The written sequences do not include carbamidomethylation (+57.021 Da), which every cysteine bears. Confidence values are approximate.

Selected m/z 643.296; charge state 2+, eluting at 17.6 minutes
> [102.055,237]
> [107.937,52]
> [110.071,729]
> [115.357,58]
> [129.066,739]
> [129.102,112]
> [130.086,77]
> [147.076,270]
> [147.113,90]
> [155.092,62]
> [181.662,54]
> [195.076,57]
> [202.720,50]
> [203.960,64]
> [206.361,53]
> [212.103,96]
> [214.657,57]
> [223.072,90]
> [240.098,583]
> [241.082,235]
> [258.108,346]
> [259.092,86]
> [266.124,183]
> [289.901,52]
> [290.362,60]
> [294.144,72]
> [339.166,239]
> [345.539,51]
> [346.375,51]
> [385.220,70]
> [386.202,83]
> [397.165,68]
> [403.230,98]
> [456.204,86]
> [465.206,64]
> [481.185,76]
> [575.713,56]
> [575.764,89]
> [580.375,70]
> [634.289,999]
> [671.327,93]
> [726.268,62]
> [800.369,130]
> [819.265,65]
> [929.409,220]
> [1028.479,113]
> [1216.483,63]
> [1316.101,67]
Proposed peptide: EQVEEMHQQK, 99%
Modifications: none; Elemental formula: C52H84N16O20S; Monoisotopic mass: 1284.5769 Da; Share of listed intensity explained: 66%; Protein's organism: Brugia malayi
Fragment assignments:
a1 102.055
imm(H) 110.071
y1-H2O 129.102
y1-NH3 130.086
y1 147.113
b2-H2O 240.098
b2-NH3 241.082
b2 258.108
internal-EE 259.092
internal-HQ 266.124
b3-H2O 339.166
y3-H2O 385.220
y3-NH3 386.202
internal-MHQ 397.165
y3 403.230
y7-H2O 2+ 456.204
y7 2+ 465.206
prec-H2O 2+ 634.289
y5 671.327
y6 800.369
y7 929.409
y8 1028.479

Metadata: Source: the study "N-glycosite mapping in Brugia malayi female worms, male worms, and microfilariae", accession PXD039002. The biological material was derived from Brugia malayi. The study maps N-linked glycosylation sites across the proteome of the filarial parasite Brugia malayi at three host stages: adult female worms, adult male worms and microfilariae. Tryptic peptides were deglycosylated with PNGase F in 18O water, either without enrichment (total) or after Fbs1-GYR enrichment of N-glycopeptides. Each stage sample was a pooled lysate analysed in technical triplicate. Sample conditions: material: whole worms; time: adult female; treatment: PNGase F deglycosylation in 18O water; extract: total tryptic peptides (no enrichment). Digest: trypsin. Mass spectrometer: Q Exactive. Fragmentation method: HCD.